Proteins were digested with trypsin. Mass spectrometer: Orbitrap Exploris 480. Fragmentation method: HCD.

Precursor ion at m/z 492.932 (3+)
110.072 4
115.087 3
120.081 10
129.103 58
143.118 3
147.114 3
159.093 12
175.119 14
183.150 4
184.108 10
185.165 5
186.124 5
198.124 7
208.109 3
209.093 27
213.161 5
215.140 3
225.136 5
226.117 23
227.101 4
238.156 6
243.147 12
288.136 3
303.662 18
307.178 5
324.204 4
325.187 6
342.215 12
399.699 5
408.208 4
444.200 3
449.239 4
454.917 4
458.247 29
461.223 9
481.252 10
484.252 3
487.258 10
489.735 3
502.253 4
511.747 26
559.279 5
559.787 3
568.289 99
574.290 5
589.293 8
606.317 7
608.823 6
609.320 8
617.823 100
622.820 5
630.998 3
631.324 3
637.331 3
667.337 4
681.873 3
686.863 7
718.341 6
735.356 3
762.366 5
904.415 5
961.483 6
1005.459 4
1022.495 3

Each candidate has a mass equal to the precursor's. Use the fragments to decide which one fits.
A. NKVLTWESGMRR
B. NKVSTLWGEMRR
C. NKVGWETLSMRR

Choose A, NKVLTWESGMRR. Matched b and y ions stand at 12 for A, 6 for B and 7 for C.

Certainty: very high, 99%
Ion assignments:
| m/z | ion |
|---|---|
| 159.09 | W immonium |
| 175.12 | y1 |
| 185.17 | internal VL-CO |
| 213.16 | internal VL |
| 215.14 | internal LT |
| 225.14 | b2-H2O |
| 226.12 | b2-NH3 |
| 243.15 | b2 |
| 288.14 | internal TW |
| 303.66 | y5++ |
| 324.20 | b3-H2O |
| 325.19 | b3-NH3 |
| 342.22 | b3 |
| 454.92 | y11+++ |
| 461.22 | y7++ |
| 487.26 | prec-NH3+++ |
| 502.25 | y4-NH3 |
| 511.75 | y8++ |
| 559.28 | y9-H2O++ |
| 568.29 | y9++ |
| 589.29 | y5-NH3 |
| 606.32 | y5 |
| 608.82 | y10-H2O++ |
| 609.32 | y10-H2O++ iso1 |
| 617.82 | y10++ |
| 681.87 | y11++ |
| 718.34 | y6-NH3 |
| 735.36 | y6 |
| 904.42 | y7-NH3 |
| 1005.46 | y8-NH3 |
| 1022.50 | y8 |